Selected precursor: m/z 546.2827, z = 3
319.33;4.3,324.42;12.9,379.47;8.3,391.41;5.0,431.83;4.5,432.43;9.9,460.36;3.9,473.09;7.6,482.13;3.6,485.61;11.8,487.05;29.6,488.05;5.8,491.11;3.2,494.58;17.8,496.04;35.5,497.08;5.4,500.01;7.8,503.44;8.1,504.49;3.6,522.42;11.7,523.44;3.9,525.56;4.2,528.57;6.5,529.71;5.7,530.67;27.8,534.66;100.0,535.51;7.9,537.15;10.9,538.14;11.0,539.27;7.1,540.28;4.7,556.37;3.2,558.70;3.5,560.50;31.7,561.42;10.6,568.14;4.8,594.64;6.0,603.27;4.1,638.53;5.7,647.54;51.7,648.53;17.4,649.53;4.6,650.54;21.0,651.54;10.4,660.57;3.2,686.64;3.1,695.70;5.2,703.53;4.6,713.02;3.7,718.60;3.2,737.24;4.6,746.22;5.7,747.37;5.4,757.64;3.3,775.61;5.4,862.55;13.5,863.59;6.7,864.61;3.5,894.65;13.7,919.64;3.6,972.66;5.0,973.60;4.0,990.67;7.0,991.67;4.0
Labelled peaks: 319.33 (y3) | 324.42 (y7++) | 379.47 (y9-H2O++) | 431.83 (b8++) | 432.43 (y4) | 460.36 (b9++) | 487.05 (b10-H2O++) | 494.58 (y11++) | 496.04 (b10++) | 503.44 (y5) | 504.49 (y5 13C) | 530.67 (b11-H2O++) | 560.50 (y6) | 561.42 (y6 13C) | 647.54 (y7) | 648.53 (y7 13C) | 650.54 (b6) | 651.54 (b6 13C) | 718.60 (y8) | 775.61 (y9) | 862.55 (b8) | 863.59 (b8 13C) | 919.64 (b9) | 990.67 (b10) | 991.67 (b10 13C)
Candidate: KPGGFYPDGASGAIATK
Estimated confidence: 0.99
Mods: none
Theoretical neutral mass: 1635.8257 Da
Precursor error: +0.4 ppm
Intensity explained: 52%
Backbone bonds with an ion: 8 of 16
Organism: Selaginella moellendorffii
Precursor neutral mass: 1635.826 Da
Residues the ladder does not order: K1-Y6, P7-D8, A15-K17

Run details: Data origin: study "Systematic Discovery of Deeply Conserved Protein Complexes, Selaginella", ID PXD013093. The sample under study is from Selaginella moellendorffii. Conditions of this sample: run type: fraction series; material: green tissue; extract: native protein extract, size exclusion chromatography; fraction: SEC fraction 26. Enzyme used for proteolysis: trypsin. Instrument: Orbitrap Fusion Lumos. The fragment scans are low resolution (about ±0.5 m/z).